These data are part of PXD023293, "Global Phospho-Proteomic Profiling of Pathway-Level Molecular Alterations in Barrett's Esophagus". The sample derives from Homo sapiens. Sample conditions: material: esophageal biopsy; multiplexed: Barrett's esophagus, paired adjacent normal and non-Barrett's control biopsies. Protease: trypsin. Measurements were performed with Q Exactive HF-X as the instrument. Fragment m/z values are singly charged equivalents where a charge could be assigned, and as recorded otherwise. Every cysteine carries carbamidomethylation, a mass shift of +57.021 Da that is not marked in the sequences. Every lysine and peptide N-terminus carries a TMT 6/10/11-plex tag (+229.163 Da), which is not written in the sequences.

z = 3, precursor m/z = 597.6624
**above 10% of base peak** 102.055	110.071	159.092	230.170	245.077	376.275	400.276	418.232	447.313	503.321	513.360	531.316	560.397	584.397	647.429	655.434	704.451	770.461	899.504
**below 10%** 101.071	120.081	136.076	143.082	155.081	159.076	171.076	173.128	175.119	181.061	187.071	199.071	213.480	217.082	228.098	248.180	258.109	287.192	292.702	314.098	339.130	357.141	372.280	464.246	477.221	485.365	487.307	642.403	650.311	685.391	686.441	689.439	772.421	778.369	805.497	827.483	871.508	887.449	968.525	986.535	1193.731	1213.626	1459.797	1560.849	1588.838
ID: MGLPGSDSQKELA
Probability: 90%
Mods: only the fixed ones | Elemental formula: C71[13C]8H133N17[15N]2O25S | Monoisotopic mass: 1789.9650 Da | Share of listed intensity explained: 21% | Bonds covered: 8 of 12 | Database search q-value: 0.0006 | Organism: Homo sapiens | Precursor neutral mass: 1789.965 Da
Interpreted peaks:
  101.071 Imm-Q
  102.055 Imm-E
  230.170 whole tag
  418.232 b2
  503.321 a3
  531.316 b3
  685.391 b5
  689.439 y4
  772.421 b6
  887.449 b7
  1459.797 b10
  1560.849 a11
  1588.838 b11